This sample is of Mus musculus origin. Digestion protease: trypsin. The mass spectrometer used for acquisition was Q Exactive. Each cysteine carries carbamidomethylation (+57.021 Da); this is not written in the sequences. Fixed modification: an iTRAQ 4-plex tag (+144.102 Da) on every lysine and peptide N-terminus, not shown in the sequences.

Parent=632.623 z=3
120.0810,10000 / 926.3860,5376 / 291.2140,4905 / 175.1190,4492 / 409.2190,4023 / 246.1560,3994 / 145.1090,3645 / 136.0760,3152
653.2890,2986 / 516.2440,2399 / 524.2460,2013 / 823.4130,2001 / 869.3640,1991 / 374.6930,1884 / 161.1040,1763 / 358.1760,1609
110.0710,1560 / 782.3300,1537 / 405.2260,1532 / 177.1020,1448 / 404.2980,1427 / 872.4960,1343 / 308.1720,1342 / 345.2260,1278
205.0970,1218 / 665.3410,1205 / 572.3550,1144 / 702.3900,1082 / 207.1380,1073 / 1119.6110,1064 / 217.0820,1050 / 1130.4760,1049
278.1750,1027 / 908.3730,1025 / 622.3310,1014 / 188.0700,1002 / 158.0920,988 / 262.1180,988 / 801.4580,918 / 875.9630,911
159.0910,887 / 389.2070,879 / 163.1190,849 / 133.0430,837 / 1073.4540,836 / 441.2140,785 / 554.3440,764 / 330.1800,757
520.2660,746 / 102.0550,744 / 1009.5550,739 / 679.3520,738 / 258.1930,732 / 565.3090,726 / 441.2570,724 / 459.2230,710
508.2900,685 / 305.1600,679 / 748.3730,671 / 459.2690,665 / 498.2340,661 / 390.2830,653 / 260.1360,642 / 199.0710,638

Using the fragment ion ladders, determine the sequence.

The precursor ion at m/z 632.623 carries charge 3+, so its neutral mass is 1894.847 Da.

The y series goes from the C-terminus, and its starting value is water plus a proton (19.018):
y1 175.1190: +156.1012 = R
y3 409.2190: +234.1000 = a gap, perhaps A + Y, or F + S, or H + P
y4 524.2460: +115.0270 = D
y5 653.2890: +129.0430 = E
y6 782.3300: +129.0410 = E
y7 869.3640: +87.0340 = S
y8 926.3860: +57.0220 = G
y9 1073.4540: +147.0680 = F
y10 1130.4760: +57.0220 = G
From the final y ion to the whole peptide (MH+): 765.38 = a stretch that the mass alone does not identify

b ions read from the N-terminal end; the starting point is a proton (1.007):
b1 308.1720: +307.1647 = Y with the terminal +144.10
b2 405.2260: +97.0540 = P
b4 665.3410: +260.1150 = a gap, perhaps L/I + M(+15.99), or P + Y
b6 823.4130: +158.0720 = a gap, perhaps A + S, or G + T

Across the two ladders, b 665.3410 to the complement of y 1130.4760: 101.04 = T

From these steps alone: YP(260.1150 Da)TGFGSEED(234.1000 Da)R.

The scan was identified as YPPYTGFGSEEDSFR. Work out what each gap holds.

PY weighs 260.116, for the gap of 260.1150.
SF weighs 234.100, for the gap of 234.1000.
Calculated mass 1894.850 Da; observed 1894.847 Da.

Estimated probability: 99%
Ion assignments: 102.0550 Imm-E, 120.0810 Imm-F, 136.0760 Imm-Y, 145.1090 intact tag, 158.0920 y1-NH3, 175.1190 y1, 177.1020 GF-CO internal, 199.0710 SE-H2O internal, 205.0970 GF internal, 217.0820 SE internal, 262.1180 GFG internal, 305.1600 y2-NH3, 308.1720 b1, 358.1760 PPY internal, 405.2260 b2, 409.2190 y3, 459.2230 PPYT internal, 516.2440 PPYTG internal, 524.2460 y4, 653.2890 y5, 665.3410 b4, 748.3730 b5-H2O, 782.3300 y6, 823.4130 b6, 869.3640 y7, 908.3730 y8-H2O, 926.3860 y8, 1073.4540 y9, 1130.4760 y10